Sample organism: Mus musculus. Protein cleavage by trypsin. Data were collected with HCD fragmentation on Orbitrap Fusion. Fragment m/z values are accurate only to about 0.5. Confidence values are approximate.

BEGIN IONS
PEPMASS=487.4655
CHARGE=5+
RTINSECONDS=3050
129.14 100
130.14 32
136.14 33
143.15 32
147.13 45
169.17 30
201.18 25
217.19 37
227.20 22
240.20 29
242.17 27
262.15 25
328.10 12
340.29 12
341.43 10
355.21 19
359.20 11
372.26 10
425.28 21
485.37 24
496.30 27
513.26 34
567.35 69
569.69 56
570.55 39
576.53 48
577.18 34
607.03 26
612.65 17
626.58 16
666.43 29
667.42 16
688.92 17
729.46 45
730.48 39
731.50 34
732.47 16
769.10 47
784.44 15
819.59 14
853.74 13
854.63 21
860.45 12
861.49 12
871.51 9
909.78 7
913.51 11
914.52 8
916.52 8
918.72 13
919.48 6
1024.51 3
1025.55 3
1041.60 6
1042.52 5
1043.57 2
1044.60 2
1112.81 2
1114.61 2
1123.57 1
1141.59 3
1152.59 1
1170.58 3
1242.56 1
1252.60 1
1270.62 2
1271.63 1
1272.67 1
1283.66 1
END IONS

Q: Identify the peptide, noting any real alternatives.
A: LQKDLEGLSQRLEEKVAAYDK (99%)

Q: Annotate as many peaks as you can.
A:
147.13,y1
262.15,y2
425.28,y3
496.30,y4
567.35,y5
666.43,y6
769.10,y13(2+)
513.26,y13(3+)
569.69,y15(3+)
918.72,y16(2+)
688.92,y18(3+)
242.17,b2
485.37,b4
784.44,b7
129.14,y1-18
136.14,imm. Y
667.42,y6 iso1

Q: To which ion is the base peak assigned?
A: The ion observed at m/z 129.14 is y1-18. It represents the last residue (K), charge 1+ after loss of water.